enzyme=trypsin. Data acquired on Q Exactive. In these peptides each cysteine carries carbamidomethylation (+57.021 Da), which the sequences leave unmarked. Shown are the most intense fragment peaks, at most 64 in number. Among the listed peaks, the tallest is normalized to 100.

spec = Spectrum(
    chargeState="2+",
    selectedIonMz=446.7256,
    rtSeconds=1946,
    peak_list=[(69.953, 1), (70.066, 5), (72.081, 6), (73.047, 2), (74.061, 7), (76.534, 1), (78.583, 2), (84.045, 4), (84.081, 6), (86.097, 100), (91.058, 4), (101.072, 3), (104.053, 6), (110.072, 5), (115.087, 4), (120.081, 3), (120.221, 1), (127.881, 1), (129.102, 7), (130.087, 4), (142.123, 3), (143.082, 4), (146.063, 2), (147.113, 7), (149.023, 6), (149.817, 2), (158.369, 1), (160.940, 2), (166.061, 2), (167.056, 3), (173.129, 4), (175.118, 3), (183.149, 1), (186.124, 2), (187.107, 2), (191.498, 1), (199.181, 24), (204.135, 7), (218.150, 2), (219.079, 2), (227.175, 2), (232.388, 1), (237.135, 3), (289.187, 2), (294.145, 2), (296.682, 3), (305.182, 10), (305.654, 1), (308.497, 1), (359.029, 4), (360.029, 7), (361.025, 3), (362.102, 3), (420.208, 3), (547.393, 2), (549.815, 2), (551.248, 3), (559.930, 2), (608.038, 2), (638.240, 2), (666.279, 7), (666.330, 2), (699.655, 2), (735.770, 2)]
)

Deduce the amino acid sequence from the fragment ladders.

The neutral mass is 891.437 Da for the 2+ precursor at m/z 446.7256.

y fragments, read from the C-terminus, starting with one water and one proton (19.018):
y1 147.113: +128.095 = K
y2 204.135: +57.022 = G
y3 305.182: +101.047 = T
y4 420.208: +115.026 = D
y5 551.248: +131.040 = M
y6 666.279: +115.031 = D
Beyond the last y ion, up to the whole peptide (MH+): 226.16 = possibly L/I + L/I

What the steps support is [226.16 Da]DMDTGK; they leave the rest open.

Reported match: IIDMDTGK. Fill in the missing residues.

226.16 Da is II, whose residues add up to 226.168.
Whole peptide: calculated 891.437 Da, measured 891.437.

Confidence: 0.99
Marked peaks: 74.061: Imm-T, 84.081: Imm-K-NH3, 86.097: Imm-L/I, 104.053: Imm-M, 129.102: y1-H2O+, 130.087: y1-NH3+, 147.113: y1+, 186.124: y2-H2O+, 187.107: y2-NH3+, 199.181: a2+, 204.135: y2+, 227.175: b2+, 305.182: y3+, 362.102: DMD internal, 420.208: y4+, 551.248: y5+, 666.279: y6+